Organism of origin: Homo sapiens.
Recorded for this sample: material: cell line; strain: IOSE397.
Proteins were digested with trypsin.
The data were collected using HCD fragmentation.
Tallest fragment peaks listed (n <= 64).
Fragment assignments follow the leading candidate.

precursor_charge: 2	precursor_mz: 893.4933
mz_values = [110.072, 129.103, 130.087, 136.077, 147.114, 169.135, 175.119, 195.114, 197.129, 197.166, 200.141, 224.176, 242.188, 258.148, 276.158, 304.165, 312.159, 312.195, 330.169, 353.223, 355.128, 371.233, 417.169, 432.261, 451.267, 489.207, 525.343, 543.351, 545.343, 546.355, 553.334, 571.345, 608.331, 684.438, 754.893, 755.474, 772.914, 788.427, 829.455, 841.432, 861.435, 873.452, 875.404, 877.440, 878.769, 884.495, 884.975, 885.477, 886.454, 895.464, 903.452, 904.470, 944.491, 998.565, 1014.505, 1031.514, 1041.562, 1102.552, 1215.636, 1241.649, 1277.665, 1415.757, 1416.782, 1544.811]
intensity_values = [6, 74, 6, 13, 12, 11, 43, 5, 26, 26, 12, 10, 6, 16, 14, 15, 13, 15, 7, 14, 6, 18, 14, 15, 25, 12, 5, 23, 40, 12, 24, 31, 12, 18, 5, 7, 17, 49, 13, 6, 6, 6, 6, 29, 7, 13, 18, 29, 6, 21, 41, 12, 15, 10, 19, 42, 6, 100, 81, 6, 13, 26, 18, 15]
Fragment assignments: 175.119: y1; 304.165: y2; 432.261: y3; 545.343: y4; 788.427: y6; 903.452: y7; 1031.514: y8; 1102.552: y9; 1215.636: y10; 608.331: y10^2+; 1415.757: y12; 1544.811: y13; 772.914: y13^2+; 829.455: y14^2+; 242.188: b2; 371.233: b3; 571.345: b5; 684.438: b6; 755.474: b7; 998.565: b9; 1241.649: b11; 1014.505: y8-NH3; 224.176: b2-H2O; 353.223: b3-H2O; 553.334: b5-H2O; 543.351: a5; 884.495: precursor-H2O^2+; 884.975: precursor-NH3^2+; 258.148: internal KE; 312.159: internal LES-H2O; 330.169: internal LES; 885.477: precursor-NH3^2+ iso1
ID: KLESILAQDQDLKER (prob. 99%)
Mods: none | Monoisotopic mass: 1784.9632 Da | Precursor error: +4.9 ppm | Cleavages seen: 12 of 14 | Protein match: Probable ATP-dependent RNA helicase DDX10 (DDX10, Q13206) | Neutral mass: 1784.972 Da | Residues whose order the peaks leave open: S4-I5, Q10-D11